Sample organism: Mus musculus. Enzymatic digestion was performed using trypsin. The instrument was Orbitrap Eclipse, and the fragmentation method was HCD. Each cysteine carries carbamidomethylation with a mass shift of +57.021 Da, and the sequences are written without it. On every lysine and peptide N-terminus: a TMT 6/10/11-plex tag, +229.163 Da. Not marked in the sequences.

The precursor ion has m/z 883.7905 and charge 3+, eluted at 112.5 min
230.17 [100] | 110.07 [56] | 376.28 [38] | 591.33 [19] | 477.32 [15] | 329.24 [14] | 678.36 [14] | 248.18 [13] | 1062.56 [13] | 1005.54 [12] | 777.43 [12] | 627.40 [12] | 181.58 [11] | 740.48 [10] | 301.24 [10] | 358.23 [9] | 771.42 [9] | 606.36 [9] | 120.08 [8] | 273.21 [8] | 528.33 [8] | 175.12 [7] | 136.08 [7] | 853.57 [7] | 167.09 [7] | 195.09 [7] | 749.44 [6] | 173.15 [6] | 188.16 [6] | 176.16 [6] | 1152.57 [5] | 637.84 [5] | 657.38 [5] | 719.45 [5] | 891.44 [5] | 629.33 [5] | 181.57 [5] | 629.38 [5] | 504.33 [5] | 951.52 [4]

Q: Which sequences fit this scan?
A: VFDSVLDGHGQLSDCALETK
Posterior probability: 99%

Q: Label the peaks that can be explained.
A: 230.17 cleaved tag | 110.07 immonium H | 376.28 y1 | 591.33 b3 | 477.32 y2 | 329.24 b1 | 678.36 b4 | 1062.56 b8 | 1005.54 b7 | 777.43 b5 | 301.24 a1 | 606.36 y3 | 120.08 immonium F | 167.09 GH-28 internal | 195.09 GH internal | 749.44 a5 | 1152.57 y8 | 719.45 y4

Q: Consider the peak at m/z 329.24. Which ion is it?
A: m/z 329.24 is due to b1, that is, the first residue (V), charge 1+.

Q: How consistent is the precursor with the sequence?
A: The error is -0.9 ppm, given a calculated m/z of 883.7913.

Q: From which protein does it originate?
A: F-box/WD repeat-containing protein 5 (Fbxw5, Q9QXW2), residues 310 to 329.

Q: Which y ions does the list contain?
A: y1, y2, y3, y4 and y8.